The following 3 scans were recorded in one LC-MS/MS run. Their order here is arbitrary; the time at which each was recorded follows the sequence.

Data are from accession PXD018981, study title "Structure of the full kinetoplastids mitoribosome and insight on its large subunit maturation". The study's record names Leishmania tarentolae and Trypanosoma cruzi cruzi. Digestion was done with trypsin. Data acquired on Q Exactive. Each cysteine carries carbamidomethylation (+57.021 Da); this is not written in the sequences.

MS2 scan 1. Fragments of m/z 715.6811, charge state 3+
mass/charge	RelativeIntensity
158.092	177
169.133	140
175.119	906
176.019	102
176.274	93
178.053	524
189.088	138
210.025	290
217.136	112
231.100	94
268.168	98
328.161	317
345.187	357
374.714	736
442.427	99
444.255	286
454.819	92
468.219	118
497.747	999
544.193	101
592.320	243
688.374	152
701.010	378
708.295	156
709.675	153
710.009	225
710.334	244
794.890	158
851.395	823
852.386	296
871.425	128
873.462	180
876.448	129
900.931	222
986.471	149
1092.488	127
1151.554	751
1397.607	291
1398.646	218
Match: TSRVPFQGYDMDRFAAQR
Conf.: high
What each peak is: 497.747 is y8(2+); 175.119 is y1; 851.395 is y14(2+); 1151.554 is b10; 374.714 is y6(2+); 345.187 is b3; 328.161 is b3-17; 1397.607 is b12; 444.255 is b4; 592.320 is y5; 710.009 is precursor-17(3+); 900.931 is y15(2+); 873.462 is b8; 158.092 is y1-17; 708.295 is internal PFQGYD; 709.675 is precursor-18(3+); 688.374 is b6; 189.088 is b2; 1092.488 is y9-17
Recorded at 96.3 min

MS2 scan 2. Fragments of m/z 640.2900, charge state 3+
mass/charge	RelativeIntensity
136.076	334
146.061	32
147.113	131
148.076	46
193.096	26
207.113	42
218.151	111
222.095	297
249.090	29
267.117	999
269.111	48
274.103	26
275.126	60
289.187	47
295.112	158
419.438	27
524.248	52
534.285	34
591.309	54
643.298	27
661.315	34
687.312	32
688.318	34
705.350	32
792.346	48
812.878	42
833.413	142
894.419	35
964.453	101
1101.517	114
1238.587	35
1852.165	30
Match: MYADSIHHMGANGSGTAAK
Conf.: high
What each peak is: 267.117 is a2; 136.076 is Imm-Y; 295.112 is b2; 833.413 is y10; 147.113 is y1; 1101.517 is y12; 218.151 is y2; 964.453 is y11; 275.126 is internal HH; 591.309 is y7; 289.187 is y3; 812.878 is y17(2+); 1238.587 is y13; 894.419 is y18(2+); 688.318 is y8-17; 534.285 is y6; 705.350 is y8; 274.103 is internal ADS
Recorded at 50.4 min

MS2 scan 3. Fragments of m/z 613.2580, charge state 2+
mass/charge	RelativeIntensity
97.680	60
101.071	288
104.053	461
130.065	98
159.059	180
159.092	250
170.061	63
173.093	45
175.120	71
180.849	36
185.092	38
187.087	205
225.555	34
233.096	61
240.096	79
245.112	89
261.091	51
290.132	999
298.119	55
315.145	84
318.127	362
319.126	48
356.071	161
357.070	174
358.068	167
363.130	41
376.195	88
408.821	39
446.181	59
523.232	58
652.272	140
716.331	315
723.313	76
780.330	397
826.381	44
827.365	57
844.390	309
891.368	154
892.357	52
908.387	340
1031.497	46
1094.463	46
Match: MWQGAEM[Oxidation]SNR
Conf.: high
What each peak is: 290.132 is a2; 104.053 is Imm-M; 780.330 is y7; 318.127 is b2; 908.387 is y8; 716.331 is y7-64; 844.390 is y8-64; 101.071 is Imm-Q; 159.092 is Imm-W; 891.368 is y8-17; 652.272 is y5; 376.195 is y3; 315.145 is internal WQ; 723.313 is y6; 175.120 is y1; 446.181 is b3; 523.232 is y4; 1094.463 is y9
Recorded at 46.3 min